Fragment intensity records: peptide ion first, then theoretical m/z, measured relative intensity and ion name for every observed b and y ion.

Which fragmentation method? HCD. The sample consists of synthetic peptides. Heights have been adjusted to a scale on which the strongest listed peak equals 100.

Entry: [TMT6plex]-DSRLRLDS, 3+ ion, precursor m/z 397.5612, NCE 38
#1 m/z 106.0499 intensidad 10 "y1"
#2 m/z 221.0768 intensidad 4 "y2"
#3 m/z 294.6688 intensidad 12 "b3 2+"
#4 m/z 345.1971 intensidad 100 "b1"
#5 m/z 351.2108 intensidad 3 "b4 2+"
#6 m/z 380.2272 intensidad 72 "y6 2+"
#7 m/z 423.7432 intensidad 53 "y7 2+"
#8 m/z 429.2614 intensidad 2 "b5 2+"
#9 m/z 432.2292 intensidad 4 "b2"
#10 m/z 485.8034 intensidad 2 "b6 2+"
#11 m/z 490.2620 intensidad 4 "y4"
#12 m/z 543.3169 intensidad 2 "b7 2+"
#13 m/z 603.3461 intensidad 10 "y5"
#14 m/z 701.4144 intensidad 2 "b4"

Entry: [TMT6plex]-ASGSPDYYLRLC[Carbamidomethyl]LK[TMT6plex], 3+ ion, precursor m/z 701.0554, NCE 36
#1 m/z 301.2073 intensidad 21 "b1"
#2 m/z 325.1989 intensidad 1 "y3 2+"
#3 m/z 376.2757 intensidad 39 "y1"
#4 m/z 388.2393 intensidad 11 "b2"
#5 m/z 459.7914 intensidad 3 "y5 2+"
#6 m/z 489.3598 intensidad 16 "y2"
#7 m/z 516.3335 intensidad 1 "y6 2+"
#8 m/z 532.2928 intensidad 23 "b4"
#9 m/z 597.8652 intensidad 3 "y7 2+"
#10 m/z 649.3904 intensidad 26 "y3"
#11 m/z 670.3458 intensidad 8 "b10 2+"
#12 m/z 679.3968 intensidad 100 "y8 2+"
#13 m/z 744.3726 intensidad 81 "b6"
#14 m/z 762.4745 intensidad 25 "y4"
#15 m/z 785.4366 intensidad 8 "y10 2+"
#16 m/z 806.9032 intensidad 3 "b12 2+"
#17 m/z 828.9527 intensidad 3 "y11 2+"
#18 m/z 857.4634 intensidad 9 "y12 2+"
#19 m/z 863.4452 intensidad 3 "b13 2+"
#20 m/z 900.9794 intensidad 20 "y13 2+"
#21 m/z 907.4359 intensidad 24 "b7"
#22 m/z 1070.4993 intensidad 15 "b8"
#23 m/z 1183.5833 intensidad 4 "b9"
#24 m/z 1357.7864 intensidad 2 "y8"

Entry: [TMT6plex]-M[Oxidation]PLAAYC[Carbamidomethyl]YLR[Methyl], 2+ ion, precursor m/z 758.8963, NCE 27
#1 m/z 189.1346 intensidad 29 "y1"
#2 m/z 302.2187 intensidad 3 "y2"
#3 m/z 377.2056 intensidad 100 "b1"
#4 m/z 570.7972 intensidad 3 "y9 2+"
#5 m/z 587.3424 intensidad 6 "b3"
#6 m/z 625.3126 intensidad 4 "y4"
#7 m/z 658.3796 intensidad 5 "b4"
#8 m/z 729.4167 intensidad 8 "b5"
#9 m/z 788.3760 intensidad 6 "y5"
#10 m/z 859.4131 intensidad 7 "y6"
#11 m/z 892.4800 intensidad 6 "b6"
#12 m/z 930.4502 intensidad 6 "y7"
#13 m/z 1052.5106 intensidad 6 "b7"
#14 m/z 1140.5870 intensidad 79 "y9"
#15 m/z 1215.5740 intensidad 4 "b8"
#16 m/z 1328.6581 intensidad 7 "b9"

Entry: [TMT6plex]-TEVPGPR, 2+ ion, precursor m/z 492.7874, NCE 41
#1 m/z 175.1190 intensidad 21 "y1"
#2 m/z 272.1717 intensidad 8 "y2"
#3 m/z 329.1932 intensidad 2 "y3"
#4 m/z 331.2179 intensidad 16 "b1"
#5 m/z 426.2459 intensidad 33 "y4"
#6 m/z 460.2605 intensidad 100 "b2"
#7 m/z 525.3143 intensidad 42 "y5"
#8 m/z 559.3289 intensidad 62 "b3"
#9 m/z 654.3569 intensidad 8 "y6"
#10 m/z 656.3817 intensidad 8 "b4"
#11 m/z 713.4031 intensidad 33 "b5"

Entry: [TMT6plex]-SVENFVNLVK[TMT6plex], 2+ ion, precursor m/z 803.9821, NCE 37
#1 m/z 317.2022 intensidad 62 "b1"
#2 m/z 376.2757 intensidad 100 "y1"
#3 m/z 416.2707 intensidad 34 "b2"
#4 m/z 475.3441 intensidad 41 "y2"
#5 m/z 545.3132 intensidad 42 "b3"
#6 m/z 588.4282 intensidad 21 "y3"
#7 m/z 659.3562 intensidad 50 "b4"
#8 m/z 702.4711 intensidad 35 "y4"
#9 m/z 801.5396 intensidad 16 "y5"
#10 m/z 806.4246 intensidad 45 "b5"
#11 m/z 905.4930 intensidad 25 "b6"
#12 m/z 948.6080 intensidad 7 "y6"
#13 m/z 1019.5359 intensidad 32 "b7"
#14 m/z 1062.6509 intensidad 9 "y7"
#15 m/z 1132.6200 intensidad 19 "b8"
#16 m/z 1191.6935 intensidad 7 "y8"
#17 m/z 1231.6884 intensidad 10 "b9"
#18 m/z 1290.7620 intensidad 3 "y9"

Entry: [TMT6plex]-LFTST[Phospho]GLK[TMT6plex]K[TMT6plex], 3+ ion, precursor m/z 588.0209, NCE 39
#1 m/z 343.2543 intensidad 67 "b1"
#2 m/z 367.2704 intensidad 19 "y2 2+"
#3 m/z 376.2757 intensidad 42 "y1"
#4 m/z 423.8125 intensidad 9 "y3 2+"
#5 m/z 452.3232 intensidad 100 "y4 2+"
#6 m/z 490.3227 intensidad 30 "b2"
#7 m/z 591.3704 intensidad 22 "b3"
#8 m/z 678.4024 intensidad 8 "b4"
#9 m/z 710.4043 intensidad 2 "y8 2+"
#10 m/z 733.5336 intensidad 3 "y2"
#11 m/z 903.6392 intensidad 4 "y4"

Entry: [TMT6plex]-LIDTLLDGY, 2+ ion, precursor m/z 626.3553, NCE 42
#1 m/z 182.0812 intensidad 37 "y1"
#2 m/z 239.1026 intensidad 17 "y2"
#3 m/z 343.2543 intensidad 27 "b1"
#4 m/z 456.3383 intensidad 18 "b2"
#5 m/z 571.3653 intensidad 94 "b3"
#6 m/z 672.4130 intensidad 100 "b4"
#7 m/z 785.4970 intensidad 40 "b5"
#8 m/z 898.5811 intensidad 4 "b6"
#9 m/z 1013.6080 intensidad 7 "b7"
#10 m/z 1070.6295 intensidad 1 "b8"

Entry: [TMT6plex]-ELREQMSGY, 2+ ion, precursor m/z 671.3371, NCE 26
#1 m/z 182.0812 intensidad 61 "y1"
#2 m/z 239.1026 intensidad 60 "y2"
#3 m/z 326.1347 intensidad 44 "y3"
#4 m/z 359.2128 intensidad 70 "b1"
#5 m/z 379.2239 intensidad 42 "b4 2+"
#6 m/z 443.2532 intensidad 45 "b5 2+"
#7 m/z 457.1751 intensidad 13 "y4"
#8 m/z 472.2969 intensidad 17 "b2"
#9 m/z 508.7735 intensidad 60 "b6 2+"
#10 m/z 552.2895 intensidad 100 "b7 2+"
#11 m/z 580.8002 intensidad 100 "b8 2+"
#12 m/z 585.2337 intensidad 7 "y5"
#13 m/z 628.3979 intensidad 13 "b3"
#14 m/z 757.4406 intensidad 23 "b4"
#15 m/z 870.3774 intensidad 6 "y7"
#16 m/z 885.4991 intensidad 9 "b5"
#17 m/z 983.4615 intensidad 60 "y8"
#18 m/z 1016.5396 intensidad 12 "b6"
#19 m/z 1103.5717 intensidad 8 "b7"
#20 m/z 1160.5931 intensidad 7 "b8"

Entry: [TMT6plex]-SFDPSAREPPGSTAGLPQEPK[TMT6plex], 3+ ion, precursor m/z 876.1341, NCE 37
#1 m/z 237.1679 intensidad 2 "y2 2+"
#2 m/z 317.2022 intensidad 24 "b1"
#3 m/z 376.2757 intensidad 20 "y1"
#4 m/z 414.2448 intensidad 2 "y5 2+"
#5 m/z 464.2707 intensidad 10 "b2"
#6 m/z 473.3285 intensidad 97 "y2"
#7 m/z 495.7639 intensidad 5 "b7 2+"
#8 m/z 560.2852 intensidad 3 "b8 2+"
#9 m/z 579.2976 intensidad 100 "b3"
#10 m/z 602.3711 intensidad 10 "y3"
#11 m/z 608.8116 intensidad 1 "b9 2+"
#12 m/z 676.3503 intensidad 1 "b4"
#13 m/z 729.3647 intensidad 2 "b12 2+"
#14 m/z 730.4297 intensidad 4 "y4"
#15 m/z 754.4196 intensidad 2 "y13 2+"
#16 m/z 763.3824 intensidad 6 "b5"
#17 m/z 779.8886 intensidad 4 "b13 2+"
#18 m/z 815.4072 intensidad 5 "b14 2+"
#19 m/z 827.4824 intensidad 29 "y5"
#20 m/z 834.4195 intensidad 6 "b6"
#21 m/z 843.9179 intensidad 15 "b15 2+"
#22 m/z 900.4599 intensidad 4 "b16 2+"
#23 m/z 940.5665 intensidad 1 "y6"
#24 m/z 990.5206 intensidad 2 "b7"
#25 m/z 1013.0156 intensidad 1 "b18 2+"
#26 m/z 1024.5524 intensidad 10 "y18 2+"
#27 m/z 1077.5369 intensidad 1 "b19 2+"
#28 m/z 1119.5632 intensidad 3 "b8"
#29 m/z 1410.7791 intensidad 1 "y12"
#30 m/z 1507.8318 intensidad 1 "y13"
#31 m/z 1686.8285 intensidad 2 "b15"

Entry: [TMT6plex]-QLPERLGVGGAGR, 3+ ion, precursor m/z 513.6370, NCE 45
#1 m/z 175.1190 intensidad 82 "y1"
#2 m/z 232.1404 intensidad 6 "y2"
#3 m/z 303.1775 intensidad 5 "y3"
#4 m/z 358.2288 intensidad 100 "b1"
#5 m/z 360.1990 intensidad 8 "y4"
#6 m/z 417.2205 intensidad 46 "y5"
#7 m/z 421.7514 intensidad 12 "y9 2+"
#8 m/z 427.2583 intensidad 9 "b5 2+"
#9 m/z 471.3128 intensidad 85 "b2"
#10 m/z 486.2727 intensidad 2 "y10 2+"
#11 m/z 512.3110 intensidad 11 "b7 2+"
#12 m/z 516.2889 intensidad 13 "y6"
#13 m/z 534.7991 intensidad 17 "y11 2+"
#14 m/z 561.8453 intensidad 2 "b8 2+"
#15 m/z 568.3656 intensidad 3 "b3"
#16 m/z 573.3104 intensidad 55 "y7"
#17 m/z 590.3560 intensidad 8 "b9 2+"
#18 m/z 591.3411 intensidad 8 "y12 2+"
#19 m/z 618.8668 intensidad 13 "b10 2+"
#20 m/z 654.3853 intensidad 3 "b11 2+"
#21 m/z 686.3944 intensidad 35 "y8"
#22 m/z 697.4082 intensidad 17 "b4"
#23 m/z 1023.6149 intensidad 2 "b7"
#24 m/z 1068.5908 intensidad 2 "y11"
#25 m/z 1181.6749 intensidad 3 "y12"